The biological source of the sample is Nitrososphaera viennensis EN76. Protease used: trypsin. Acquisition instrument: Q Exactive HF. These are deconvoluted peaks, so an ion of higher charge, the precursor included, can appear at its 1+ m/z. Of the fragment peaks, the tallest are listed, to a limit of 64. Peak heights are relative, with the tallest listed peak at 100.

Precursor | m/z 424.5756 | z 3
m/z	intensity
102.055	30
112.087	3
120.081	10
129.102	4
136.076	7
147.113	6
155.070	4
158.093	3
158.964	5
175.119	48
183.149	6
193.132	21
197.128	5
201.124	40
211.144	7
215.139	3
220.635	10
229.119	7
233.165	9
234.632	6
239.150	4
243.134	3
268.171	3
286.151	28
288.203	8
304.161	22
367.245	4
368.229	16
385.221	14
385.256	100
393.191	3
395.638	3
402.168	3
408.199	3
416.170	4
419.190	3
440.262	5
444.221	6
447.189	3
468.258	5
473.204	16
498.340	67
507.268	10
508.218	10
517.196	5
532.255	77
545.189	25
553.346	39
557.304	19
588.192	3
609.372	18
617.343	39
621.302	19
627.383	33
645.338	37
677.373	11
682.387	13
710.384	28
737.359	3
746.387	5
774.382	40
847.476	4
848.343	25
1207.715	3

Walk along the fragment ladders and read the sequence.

Converting the precursor at m/z 424.5756 (3+) to neutral mass gives 1270.705 Da.

The y ladder begins at 19.018 (water plus a proton) and is read from the C-terminus:
y1 175.119: +156.101 = R
y2 288.203: +113.084 = L/I
y3 385.256: +97.053 = P
y4 498.340: +113.084 = L/I
y5 627.383: +129.043 = E
From the last y ion up to MH+: 644.33 = residues left unassigned

The b ladder begins at 1.007 (a proton) and is read from the N-terminus:
b 385.221: +384.214 = residues left unassigned
b 532.255: +147.034 = M(+15.99)
b 645.338: +113.083 = L/I
b 774.382: +129.044 = E

Reading, N- to C-terminus: [384.214 Da]M(ox)LELPLR (unresolved stretches are given as masses). I and L are not distinguished.

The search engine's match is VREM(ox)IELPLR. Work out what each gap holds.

The gap of 384.214 is VRE, calculated 384.212.
Whole peptide: calculated 1270.707 Da, measured 1270.705.

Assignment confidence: 99%
Peak identities:
102.06	imm(E)
112.09	imm(R-NH3)
120.08	b2-NH3++
158.09	y1-NH3+
175.12	y1+
183.15	internal-LP-CO
193.13	y3++
211.14	internal-LP
215.14	internal-IE-CO
239.15	b2-NH3+
243.13	internal-IE
286.15	internal-RE
288.20	y2+
367.25	y3-H2O+
368.23	y3-NH3+
385.22	b3+
385.26	y3+
468.26	b4-CH4SO+
498.34	y4+
532.26	b4+
609.37	y5-H2O+
617.34	a5+
627.38	y5+
645.34	b5+
710.38	b6-CH4SO+
746.39	a6+
774.38	b6+